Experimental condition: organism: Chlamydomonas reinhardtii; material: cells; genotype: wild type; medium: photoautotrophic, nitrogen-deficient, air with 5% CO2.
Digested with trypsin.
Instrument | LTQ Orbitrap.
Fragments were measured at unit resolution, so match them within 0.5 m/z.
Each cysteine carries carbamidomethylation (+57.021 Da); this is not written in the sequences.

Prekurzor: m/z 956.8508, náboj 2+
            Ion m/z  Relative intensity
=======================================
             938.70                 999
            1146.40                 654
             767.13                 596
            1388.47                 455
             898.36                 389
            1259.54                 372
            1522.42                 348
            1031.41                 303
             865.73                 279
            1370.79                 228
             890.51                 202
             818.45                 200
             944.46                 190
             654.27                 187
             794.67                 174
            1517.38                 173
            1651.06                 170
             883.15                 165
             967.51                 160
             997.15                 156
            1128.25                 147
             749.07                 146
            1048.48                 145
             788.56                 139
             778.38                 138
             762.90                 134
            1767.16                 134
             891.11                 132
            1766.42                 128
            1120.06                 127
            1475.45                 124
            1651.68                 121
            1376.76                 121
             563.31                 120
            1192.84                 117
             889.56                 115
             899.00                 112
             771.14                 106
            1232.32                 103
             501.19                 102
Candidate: (-17.03)-QAAAAEELDDS(+79.97)DNEEDK
Assignment confidence: 0.99
Mods: cyclisation to pyroglutamate on the N-terminus and phosphorylation on S11
Precursor error: -1.3 ppm
Intensity explained: 51%
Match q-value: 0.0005
Observed mass: 1911.687 Da
Ion assignments:
y9 1146.40
b8 767.13
y11 1388.47
y10 1259.54
b14 1522.42
y8 1031.41
y15^2 865.73
y7-98 818.45
b7 654.27
y13^2 794.67
y12 1517.38
b10 997.15
y9-18 1128.25
y6 749.07
y9-98 1048.48
b16 1766.42
b15 1651.68